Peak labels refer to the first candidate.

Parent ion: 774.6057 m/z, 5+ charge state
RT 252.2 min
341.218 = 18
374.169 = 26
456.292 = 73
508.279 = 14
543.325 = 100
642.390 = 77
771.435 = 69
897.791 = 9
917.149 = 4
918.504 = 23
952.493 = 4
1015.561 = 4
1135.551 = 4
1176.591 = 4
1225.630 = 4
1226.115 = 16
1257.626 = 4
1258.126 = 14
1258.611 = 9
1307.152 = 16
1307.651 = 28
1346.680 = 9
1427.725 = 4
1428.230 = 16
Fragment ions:
456.29: y4
543.33: y5
642.39: y6
771.44: y7
918.50: y8
1015.56: y9
508.28: y9^2
1307.65: y11
341.22: b3
897.79: b22^3
1427.73: b23^2
374.17: int. PFE
Sequence: LQVMIFEELVEHKLEQPHFITEYPFEVSPLAR [fairly high, 90%]
Modifications: none
Calculated monoisotopic mass: 3867.9910 Da
Cleavages seen: 9 of 31
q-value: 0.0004
Precursor neutral mass: 3867.992 Da

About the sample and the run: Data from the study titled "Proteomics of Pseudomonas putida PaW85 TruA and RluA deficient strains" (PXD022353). The material is from Pseudomonas putida KT2440. Sample conditions: strain: PaW85 (KT2440 isogenic); material: whole cells; genotype: truA deletion; medium: M9 glucose + casamino acids; time: mid-log phase. Digested with trypsin. Mass spectrometer: LTQ Orbitrap XL.